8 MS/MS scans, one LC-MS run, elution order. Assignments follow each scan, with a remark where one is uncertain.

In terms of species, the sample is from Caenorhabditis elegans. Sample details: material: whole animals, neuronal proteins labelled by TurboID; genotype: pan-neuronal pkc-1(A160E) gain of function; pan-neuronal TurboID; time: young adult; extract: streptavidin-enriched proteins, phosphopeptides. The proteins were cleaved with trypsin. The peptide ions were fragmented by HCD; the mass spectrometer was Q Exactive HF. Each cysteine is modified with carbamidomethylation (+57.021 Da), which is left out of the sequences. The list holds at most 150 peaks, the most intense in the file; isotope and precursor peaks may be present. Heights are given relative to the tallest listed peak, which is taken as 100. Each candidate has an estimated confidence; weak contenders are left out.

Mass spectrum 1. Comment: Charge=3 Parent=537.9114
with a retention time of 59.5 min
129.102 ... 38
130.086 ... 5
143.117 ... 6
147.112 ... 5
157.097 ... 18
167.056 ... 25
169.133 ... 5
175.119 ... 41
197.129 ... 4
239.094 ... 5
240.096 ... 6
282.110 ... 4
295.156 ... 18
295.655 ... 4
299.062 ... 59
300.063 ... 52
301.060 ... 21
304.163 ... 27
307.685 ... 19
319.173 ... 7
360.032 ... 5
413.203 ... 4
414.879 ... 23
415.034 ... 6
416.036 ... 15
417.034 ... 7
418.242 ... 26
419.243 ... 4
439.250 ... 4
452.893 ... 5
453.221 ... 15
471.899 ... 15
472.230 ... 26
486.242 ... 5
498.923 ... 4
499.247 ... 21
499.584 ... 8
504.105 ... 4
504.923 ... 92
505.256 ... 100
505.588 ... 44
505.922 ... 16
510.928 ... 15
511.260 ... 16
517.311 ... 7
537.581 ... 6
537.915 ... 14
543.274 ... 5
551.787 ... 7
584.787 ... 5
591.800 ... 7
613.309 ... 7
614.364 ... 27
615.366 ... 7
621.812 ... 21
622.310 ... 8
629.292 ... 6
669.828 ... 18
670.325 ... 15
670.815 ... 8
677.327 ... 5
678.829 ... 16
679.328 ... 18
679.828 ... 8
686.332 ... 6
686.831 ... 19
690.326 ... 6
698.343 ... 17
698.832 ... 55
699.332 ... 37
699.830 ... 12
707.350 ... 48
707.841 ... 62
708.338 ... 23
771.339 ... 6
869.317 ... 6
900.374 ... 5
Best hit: SRQNT[Phospho]SDEPVVGSR
Match confidence: uncertain, 60%
Lower-ranked matches: SRQNTS[Phospho]DEPVVGSR (outside chance, 30%); S[Phospho]RQNTSDEPVVGSR (outside chance, 5%)
The fragments leave the site open.
Species: Caenorhabditis elegans
Ions assigned (first sequence): y1 = 175.119, y6++ = 307.685, y3 = 319.173, y4 = 418.242, y4 isotope = 419.243, b4 = 486.242, parent-H3PO4+++ = 505.256, parent-H3PO4+++ isotope = 505.588, parent-H3PO4+++ 2nd isotope = 505.922, y5 = 517.311, y6 = 614.364, y6 isotope = 615.366, b7-H3PO4 = 771.339, b7 = 869.317, b8-H3PO4 = 900.374

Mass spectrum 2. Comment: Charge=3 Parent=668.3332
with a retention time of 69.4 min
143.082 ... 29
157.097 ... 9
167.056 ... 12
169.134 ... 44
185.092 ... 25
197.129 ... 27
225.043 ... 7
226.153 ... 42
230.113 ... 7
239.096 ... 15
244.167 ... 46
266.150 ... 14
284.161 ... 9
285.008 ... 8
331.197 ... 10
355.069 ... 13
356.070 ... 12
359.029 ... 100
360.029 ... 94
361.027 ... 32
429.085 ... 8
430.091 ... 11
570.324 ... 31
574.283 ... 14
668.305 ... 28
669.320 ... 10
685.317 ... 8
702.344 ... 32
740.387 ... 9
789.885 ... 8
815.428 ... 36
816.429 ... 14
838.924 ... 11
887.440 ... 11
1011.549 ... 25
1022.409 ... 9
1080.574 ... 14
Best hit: AASPVSSPKS[Phospho]PVIQDQSPK
Match confidence: favoured, 70%
Lower-ranked matches: AASPVSS[Phospho]PKSPVIQDQSPK (outside chance, 20%); AASPVS[Phospho]SPKSPVIQDQSPK (outside chance, 5%)
The fragments leave the site open.
Species: Caenorhabditis elegans
Ions assigned (first sequence): b2 = 143.082, y3-H2O++ = 157.097, y2-H2O = 226.153, b3 = 230.113, y2 = 244.167, SPV-H2O internal = 266.150, SPV internal = 284.161, y3 = 331.197, y5 = 574.283, y6-NH3 = 685.317, y6 = 702.344, y14-H3PO4++ = 740.387, y7 = 815.428, y7 isotope = 816.429, y15++ = 838.924, y16++ = 887.440, y9 = 1011.549, y10-H3PO4 = 1080.574

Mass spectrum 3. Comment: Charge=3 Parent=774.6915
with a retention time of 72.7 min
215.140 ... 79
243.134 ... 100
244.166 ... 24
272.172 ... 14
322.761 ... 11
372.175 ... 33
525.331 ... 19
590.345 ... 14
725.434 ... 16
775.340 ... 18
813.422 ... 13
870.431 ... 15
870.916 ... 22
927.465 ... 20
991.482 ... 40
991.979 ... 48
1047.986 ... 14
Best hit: IEELDENSDTDLQKS[Phospho]PRPR
Match confidence: favoured, 70%
Lower-ranked matches: IEELDENS[Phospho]DTDLQKSPRPR (outside chance, 15%)
The fragments leave the site open.
Species: Caenorhabditis elegans
Ions assigned (first sequence): a2 = 215.140, b2 = 243.134, y2 = 272.172, b3 = 372.175, y4 = 525.331, y15-H3PO4++ = 870.431, y17-H3PO4++ = 991.482, y17-H3PO4++ isotope = 991.979

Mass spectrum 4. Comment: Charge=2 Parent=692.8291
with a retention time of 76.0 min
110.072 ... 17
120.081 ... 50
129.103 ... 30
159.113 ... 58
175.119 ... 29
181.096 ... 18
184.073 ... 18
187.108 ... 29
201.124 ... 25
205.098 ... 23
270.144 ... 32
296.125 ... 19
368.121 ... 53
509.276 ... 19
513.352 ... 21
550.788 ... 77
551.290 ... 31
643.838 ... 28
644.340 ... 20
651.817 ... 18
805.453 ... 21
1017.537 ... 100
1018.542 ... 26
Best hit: SVT[Phospho]PDYEPLRK
Match confidence: probable, 90%
Bond coverage: 4 of 10
Species: Caenorhabditis elegans
Ions assigned: y1-H2O = 129.103, a2 = 159.113, b2 = 187.108, b3-H3PO4 = 270.144, b3 = 368.121, y8++ = 509.276, y4 = 513.352, y9-H3PO4++ = 550.788, y9-H3PO4++ isotope = 551.290, parent-H3PO4++ = 643.838, parent-H3PO4++ isotope = 644.340, y6 = 805.453, y8 = 1017.537, y8 isotope = 1018.542

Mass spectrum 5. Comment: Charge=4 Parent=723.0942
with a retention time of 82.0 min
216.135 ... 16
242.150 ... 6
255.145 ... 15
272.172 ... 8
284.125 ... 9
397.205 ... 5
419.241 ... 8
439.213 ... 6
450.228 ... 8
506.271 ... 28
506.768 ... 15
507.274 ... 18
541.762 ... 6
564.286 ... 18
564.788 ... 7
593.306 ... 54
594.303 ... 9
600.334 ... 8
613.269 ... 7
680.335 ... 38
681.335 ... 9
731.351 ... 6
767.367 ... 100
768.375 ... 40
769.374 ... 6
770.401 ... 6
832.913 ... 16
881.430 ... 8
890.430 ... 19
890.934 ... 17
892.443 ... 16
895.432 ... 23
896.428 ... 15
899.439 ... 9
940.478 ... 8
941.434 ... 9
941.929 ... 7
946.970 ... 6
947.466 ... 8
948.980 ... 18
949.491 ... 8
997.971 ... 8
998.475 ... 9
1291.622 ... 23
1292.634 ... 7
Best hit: LKKDDS[Phospho]TELDGTSKPDALQSSSSFPR
Match confidence: favoured, 70%
Lower-ranked matches: LKKDDST[Phospho]ELDGTSKPDALQSSSSFPR (outside chance, 25%)
The fragments leave the site open.
Species: Caenorhabditis elegans
Ions assigned (first sequence): SK internal = 216.135, LQ internal = 242.150, y2-NH3 = 255.145, y2 = 272.172, PDA internal = 284.125, PDAL internal = 397.205, y3 = 419.241, y8-H2O++ = 439.213, b8-H3PO4++ = 450.228, y4 = 506.271, y4 isotope = 507.274, b10-H3PO4++ = 564.286, b10-H3PO4++ isotope = 564.788, y5 = 593.306, b5 = 600.334, b10++ = 613.269, y6 = 680.335, y6 isotope = 681.335, y7 = 767.367, y7 isotope = 768.375, y7 2nd isotope = 769.374, b7-H3PO4 = 770.401, y16++ = 832.913, y17-H2O++ = 881.430, y17++ = 890.430, y17++ isotope = 890.934, b17-H3PO4++ = 892.443, y8 = 895.432, y8 isotope = 896.428, b8-H3PO4 = 899.439, b17++ = 941.434, b17++ isotope = 941.929, y18++ = 946.970, y18++ isotope = 947.466, b18-H3PO4++ = 948.980, b18++ = 997.971, b18++ isotope = 998.475, y12 = 1291.622, y12 isotope = 1292.634

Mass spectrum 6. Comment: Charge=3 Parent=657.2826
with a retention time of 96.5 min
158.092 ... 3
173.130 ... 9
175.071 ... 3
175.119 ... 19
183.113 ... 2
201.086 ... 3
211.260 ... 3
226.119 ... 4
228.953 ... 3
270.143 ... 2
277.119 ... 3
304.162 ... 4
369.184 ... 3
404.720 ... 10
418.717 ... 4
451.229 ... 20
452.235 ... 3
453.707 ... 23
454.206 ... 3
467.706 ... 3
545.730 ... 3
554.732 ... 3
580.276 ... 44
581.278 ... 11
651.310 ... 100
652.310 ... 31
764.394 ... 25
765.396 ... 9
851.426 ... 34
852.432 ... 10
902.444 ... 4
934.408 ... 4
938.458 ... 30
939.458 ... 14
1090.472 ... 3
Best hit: LNKS[Phospho]GEGS[Phospho]VSSLAEFER
Match confidence: secure, 99%
Bond coverage: 8 of 16
Species: Caenorhabditis elegans
Ions assigned: y1-NH3 = 158.092, SS internal = 175.071, y1 = 175.119, AE internal = 201.086, y3++ = 226.119, EF internal = 277.119, y2 = 304.162, y3 = 451.229, y3 isotope = 452.235, b9-H3PO4++ = 467.706, b11-H3PO4++ = 554.732, y4 = 580.276, y4 isotope = 581.278, y5 = 651.310, y5 isotope = 652.310, y6 = 764.394, y6 isotope = 765.396, y7 = 851.426, y7 isotope = 852.432, b9-H3PO4 = 934.408, y8 = 938.458, y8 isotope = 939.458

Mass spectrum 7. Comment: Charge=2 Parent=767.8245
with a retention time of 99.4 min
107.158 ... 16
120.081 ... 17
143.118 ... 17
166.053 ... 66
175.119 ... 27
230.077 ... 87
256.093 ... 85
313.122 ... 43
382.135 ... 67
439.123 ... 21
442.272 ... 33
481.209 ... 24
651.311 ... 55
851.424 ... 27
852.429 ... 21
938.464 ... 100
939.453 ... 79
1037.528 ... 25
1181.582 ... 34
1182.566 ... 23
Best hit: S[Phospho]GEGSVSSLAEFER
Match confidence: probable, 90%
Bond coverage: 6 of 13
Species: Caenorhabditis elegans
Ions assigned: immonium F = 120.081, y1 = 175.119, b3-H3PO4 = 256.093, y5 = 651.311, y7 = 851.424, y7 isotope = 852.429, y8 = 938.464, y9 = 1037.528, y11 = 1181.582

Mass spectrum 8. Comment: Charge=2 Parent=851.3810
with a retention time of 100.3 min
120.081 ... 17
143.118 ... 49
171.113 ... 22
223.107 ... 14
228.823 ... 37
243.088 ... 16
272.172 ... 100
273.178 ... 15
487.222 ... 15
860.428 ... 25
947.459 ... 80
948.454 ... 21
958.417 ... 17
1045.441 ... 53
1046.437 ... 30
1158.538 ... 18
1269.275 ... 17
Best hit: AVGDSNISGFSLDS[Phospho]PR
Match confidence: probable, 85%
Bond coverage: 5 of 15
Species: Caenorhabditis elegans
Ions assigned: immonium F = 120.081, a2 = 143.118, b2 = 171.113, y2 = 272.172, y2 isotope = 273.178, y8-H3PO4 = 860.428, y9-H3PO4 = 947.459, y9-H3PO4 isotope = 948.454, y8 = 958.417, y9 = 1045.441, y9 isotope = 1046.437, y10 = 1158.538